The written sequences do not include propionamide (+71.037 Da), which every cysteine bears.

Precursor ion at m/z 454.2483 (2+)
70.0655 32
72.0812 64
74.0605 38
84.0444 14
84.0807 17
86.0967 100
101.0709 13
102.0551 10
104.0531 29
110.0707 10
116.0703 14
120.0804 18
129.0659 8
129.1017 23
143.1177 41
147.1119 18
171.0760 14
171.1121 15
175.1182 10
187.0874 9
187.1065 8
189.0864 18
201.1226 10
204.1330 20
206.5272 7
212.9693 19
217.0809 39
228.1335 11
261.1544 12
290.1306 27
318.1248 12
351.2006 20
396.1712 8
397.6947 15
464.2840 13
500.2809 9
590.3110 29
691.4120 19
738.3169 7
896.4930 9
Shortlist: {"TDVQLFGK": 0.99}
Modified residues: none; Theoretical neutral mass: 906.4811 Da; Error: +1.1 ppm; Bond coverage: 5 of 7; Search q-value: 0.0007; Species: Bos taurus; Order taken from the database: T1-D2, V3-Q4
Peak assignments:
70.0655 32 unassigned
72.0812 64 immonium V
74.0605 38 a1
84.0444 14 immonium Q-NH3
84.0807 17 immonium K-NH3
86.0967 100 immonium L/I
101.0709 13 immonium Q
102.0551 10 unassigned
104.0531 29 unassigned
110.0707 10 unassigned
116.0703 14 unassigned
120.0804 18 immonium F
129.0659 8 unassigned
129.1017 23 y1-H2O
143.1177 41 unassigned
147.1119 18 y1
171.0760 14 unassigned
171.1121 15 unassigned
175.1182 10 unassigned
187.0874 9 unassigned
187.1065 8 y2-NH3
189.0864 18 a2
201.1226 10 unassigned
204.1330 20 y2
206.5272 7 unassigned
212.9693 19 unassigned
217.0809 39 b2
228.1335 11 internal-VQ
261.1544 12 unassigned
290.1306 27 unassigned
318.1248 12 unassigned
351.2006 20 y3
396.1712 8 unassigned
397.6947 15 unassigned
464.2840 13 y4
500.2809 9 unassigned
590.3110 29 unassigned
691.4120 19 y6
738.3169 7 unassigned
896.4930 9 unassigned

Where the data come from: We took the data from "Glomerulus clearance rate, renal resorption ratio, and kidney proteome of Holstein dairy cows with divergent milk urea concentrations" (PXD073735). Sample species: Bos taurus. The enzyme used for digestion was trypsin. Note that the instrument was Q Exactive HF.